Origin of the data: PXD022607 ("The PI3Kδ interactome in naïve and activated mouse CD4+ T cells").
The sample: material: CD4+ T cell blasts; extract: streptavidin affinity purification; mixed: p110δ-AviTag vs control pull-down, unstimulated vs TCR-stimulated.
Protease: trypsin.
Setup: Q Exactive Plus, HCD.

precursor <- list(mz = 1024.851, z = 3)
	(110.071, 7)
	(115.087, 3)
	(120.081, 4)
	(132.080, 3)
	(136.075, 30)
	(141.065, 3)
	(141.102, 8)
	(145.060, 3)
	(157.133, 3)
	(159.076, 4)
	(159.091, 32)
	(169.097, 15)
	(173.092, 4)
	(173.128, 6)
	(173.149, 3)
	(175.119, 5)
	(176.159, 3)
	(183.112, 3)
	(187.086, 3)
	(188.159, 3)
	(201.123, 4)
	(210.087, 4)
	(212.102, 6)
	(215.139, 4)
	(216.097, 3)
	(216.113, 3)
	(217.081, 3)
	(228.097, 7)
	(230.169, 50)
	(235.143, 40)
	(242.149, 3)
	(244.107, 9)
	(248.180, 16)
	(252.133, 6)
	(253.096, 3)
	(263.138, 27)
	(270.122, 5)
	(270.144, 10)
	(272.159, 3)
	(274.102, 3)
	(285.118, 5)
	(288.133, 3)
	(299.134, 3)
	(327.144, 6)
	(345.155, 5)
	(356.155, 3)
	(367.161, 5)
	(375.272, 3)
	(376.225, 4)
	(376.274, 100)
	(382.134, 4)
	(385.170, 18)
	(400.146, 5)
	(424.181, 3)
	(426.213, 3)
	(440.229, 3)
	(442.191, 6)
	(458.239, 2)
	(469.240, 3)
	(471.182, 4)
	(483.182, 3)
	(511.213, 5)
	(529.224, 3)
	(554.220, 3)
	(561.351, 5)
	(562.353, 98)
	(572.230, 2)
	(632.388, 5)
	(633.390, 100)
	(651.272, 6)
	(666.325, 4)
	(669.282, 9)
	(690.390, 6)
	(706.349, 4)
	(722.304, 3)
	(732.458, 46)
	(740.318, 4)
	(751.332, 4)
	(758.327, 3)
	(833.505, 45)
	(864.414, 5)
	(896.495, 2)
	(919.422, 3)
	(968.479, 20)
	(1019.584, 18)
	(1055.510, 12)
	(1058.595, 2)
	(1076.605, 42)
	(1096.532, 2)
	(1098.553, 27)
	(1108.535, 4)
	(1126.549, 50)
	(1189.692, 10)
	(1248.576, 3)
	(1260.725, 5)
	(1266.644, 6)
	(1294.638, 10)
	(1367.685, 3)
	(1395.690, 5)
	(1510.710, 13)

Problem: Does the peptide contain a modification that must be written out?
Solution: Yes. The peptide carries the following: a TMT 6/10/11-plex tag on K27.

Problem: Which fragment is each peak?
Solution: 136.075 (Y immonium); 141.065 (TG-H2O internal); 141.102 (AP-CO internal); 145.060 (GS internal); 159.076 (TG internal); 159.091 (W immonium); 169.097 (AP internal); 173.092 (AT internal); 173.128 (TV-CO internal); 183.112 (TV-H2O internal); 201.123 (TV internal); 215.139 (LT internal); 216.113 (GW-CO internal); 217.081 (TD internal); 230.169 (intact tag); 235.143 (a2); 242.149 (ALG internal); 244.107 (GW internal); 252.133 (PAT-H2O internal); 263.138 (b2); 270.122 (WT-H2O internal); 270.144 (PAT internal); 272.159 (LTG internal); 274.102 (DSA internal); 288.133 (WT internal); 327.144 (GWT-H2O internal); 345.155 (GWT internal); 376.225 (b3); 376.274 (y1); 385.170 (PATD internal); 442.191 (PATDG internal); 458.239 (LGWT internal); 529.224 (PATDGS internal); 562.353 (y2); 633.390 (y3); 690.390 (b6); 732.458 (y4); 833.505 (y5); 968.479 (b8); 1019.584 (y6); 1055.510 (b9); 1058.595 (y7-H2O); 1076.605 (y7); 1098.553 (a10); 1108.535 (b10-H2O); 1126.549 (b10); 1189.692 (y8); 1260.725 (y9); 1266.644 (a12); 1294.638 (b12); 1367.685 (a13); 1395.690 (b13); 1510.710 (b14)

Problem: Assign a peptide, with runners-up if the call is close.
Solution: {"YVLTGRYDSAPATDGSGTALGWTVAWK[TMT6plex]": "99%"}